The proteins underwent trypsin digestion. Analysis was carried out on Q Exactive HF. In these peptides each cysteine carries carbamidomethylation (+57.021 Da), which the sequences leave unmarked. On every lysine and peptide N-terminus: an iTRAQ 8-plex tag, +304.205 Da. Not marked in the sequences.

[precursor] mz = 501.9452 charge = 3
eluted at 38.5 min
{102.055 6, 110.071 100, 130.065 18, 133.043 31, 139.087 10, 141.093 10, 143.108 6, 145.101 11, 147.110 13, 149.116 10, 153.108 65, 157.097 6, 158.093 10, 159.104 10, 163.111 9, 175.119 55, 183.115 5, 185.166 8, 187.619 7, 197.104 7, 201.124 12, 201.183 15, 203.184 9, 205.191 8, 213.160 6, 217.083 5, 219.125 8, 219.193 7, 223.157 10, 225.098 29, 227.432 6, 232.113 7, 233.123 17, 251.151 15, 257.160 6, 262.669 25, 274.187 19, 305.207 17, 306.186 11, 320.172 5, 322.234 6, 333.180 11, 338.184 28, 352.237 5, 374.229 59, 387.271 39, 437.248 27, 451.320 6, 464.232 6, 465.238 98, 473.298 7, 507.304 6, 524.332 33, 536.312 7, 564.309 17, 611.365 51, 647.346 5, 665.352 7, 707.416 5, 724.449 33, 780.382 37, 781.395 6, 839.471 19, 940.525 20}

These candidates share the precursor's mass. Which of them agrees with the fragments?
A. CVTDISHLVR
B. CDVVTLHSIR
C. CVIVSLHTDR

Answer: A, CVTDISHLVR. Matches (b and y ions) = 14 for A, 3 for B and 5 for C.

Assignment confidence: very high
Ion assignments: 110.07 (immonium H); 133.04 (immonium C(cam)); 158.09 (y(1)-NH3); 175.12 (y(1)); 183.12 (int VT-H2O); 185.17 (int LV-CO); 197.10 (int SH-CO); 201.12 (int VT); 213.16 (int LV); 217.08 (int TD); 223.16 (int HL-CO); 225.10 (int SH); 251.15 (int HL); 257.16 (y(2)-NH3); 262.67 (y(4) 2+); 274.19 (y(2)); 306.19 (y(5) 2+); 320.17 (int ISH-H2O); 338.18 (int ISH); 387.27 (y(3)); 437.25 (a(1)); 465.24 (b(1)); 507.30 (y(4)-NH3); 524.33 (y(4)); 536.31 (a(2)); 564.31 (b(2)); 611.37 (y(5)); 647.35 (b(3)-H2O); 665.35 (b(3)); 707.42 (y(6)-NH3); 724.45 (y(6)); 780.38 (b(4)); 839.47 (y(7)); 940.53 (y(8))